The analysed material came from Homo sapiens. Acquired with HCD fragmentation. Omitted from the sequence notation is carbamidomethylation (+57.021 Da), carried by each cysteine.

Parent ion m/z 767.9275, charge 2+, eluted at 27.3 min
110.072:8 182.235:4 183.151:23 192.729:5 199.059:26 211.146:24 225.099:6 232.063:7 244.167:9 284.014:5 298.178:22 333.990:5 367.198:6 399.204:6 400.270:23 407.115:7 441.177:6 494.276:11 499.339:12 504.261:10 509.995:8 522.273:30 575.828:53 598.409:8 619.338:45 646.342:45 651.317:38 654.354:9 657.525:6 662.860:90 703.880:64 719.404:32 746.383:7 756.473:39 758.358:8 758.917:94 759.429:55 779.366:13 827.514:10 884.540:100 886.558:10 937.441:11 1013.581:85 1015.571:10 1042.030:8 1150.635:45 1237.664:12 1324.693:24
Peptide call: PLSSHEGASAVVRPK
ID confidence: firm
Chemical formula: C66H111N21O21; Calculated mass: 1533.8263 Da; Precursor error: +9.2 ppm; Species: Homo sapiens; Precursor neutral mass: 1533.840 Da
Explained peaks: {"y9": 884.540, "precursor-H2O^2": 758.917, "y13^2": 662.860, "y10": 1013.581, "y11^2": 575.828, "b13^2": 646.342, "y12^2": 619.338, "y11": 1150.635, "y7": 756.473, "b6": 651.317, "y14^2": 719.404, "b5": 522.273, "b2": 211.146, "y13": 1324.693, "a2": 183.151, "y3": 400.270, "b3": 298.178, "b8": 779.366, "y4": 499.339, "y12": 1237.664, "a5": 494.276, "b10": 937.441, "y8": 827.514, "b5-H2O": 504.261, "y2": 244.167, "y13-NH3^2": 654.354, "immonium H": 110.072, "y5": 598.409, "b4-H2O": 367.198, "internal-SH": 225.099, "internal-SSHE": 441.177}